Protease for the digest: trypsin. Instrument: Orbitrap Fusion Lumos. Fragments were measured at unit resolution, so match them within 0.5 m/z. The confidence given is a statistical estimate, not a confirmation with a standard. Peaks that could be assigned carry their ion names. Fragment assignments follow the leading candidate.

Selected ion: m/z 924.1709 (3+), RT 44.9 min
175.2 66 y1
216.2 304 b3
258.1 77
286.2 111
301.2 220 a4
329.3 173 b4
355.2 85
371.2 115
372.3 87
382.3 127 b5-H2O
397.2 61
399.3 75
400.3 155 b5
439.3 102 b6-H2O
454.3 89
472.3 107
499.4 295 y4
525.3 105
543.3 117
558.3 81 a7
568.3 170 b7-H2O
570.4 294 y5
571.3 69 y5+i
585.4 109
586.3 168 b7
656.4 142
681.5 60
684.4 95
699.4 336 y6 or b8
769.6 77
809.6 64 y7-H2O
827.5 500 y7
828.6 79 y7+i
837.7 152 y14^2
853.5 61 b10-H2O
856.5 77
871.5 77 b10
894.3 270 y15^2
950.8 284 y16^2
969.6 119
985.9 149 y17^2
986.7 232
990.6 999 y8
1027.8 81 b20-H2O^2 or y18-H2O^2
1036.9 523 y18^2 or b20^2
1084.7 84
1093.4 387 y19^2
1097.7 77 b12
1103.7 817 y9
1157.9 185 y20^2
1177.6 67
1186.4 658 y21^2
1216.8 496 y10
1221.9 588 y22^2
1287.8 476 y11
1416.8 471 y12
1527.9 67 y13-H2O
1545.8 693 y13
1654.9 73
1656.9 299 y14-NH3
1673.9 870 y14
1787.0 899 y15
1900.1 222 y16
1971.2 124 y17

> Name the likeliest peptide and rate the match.
TGGLAGEITAIIQEEALLYQEAPVKR
Estimated confidence: 99%

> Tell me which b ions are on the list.
b3, b4, b5, b7, b10 and b12.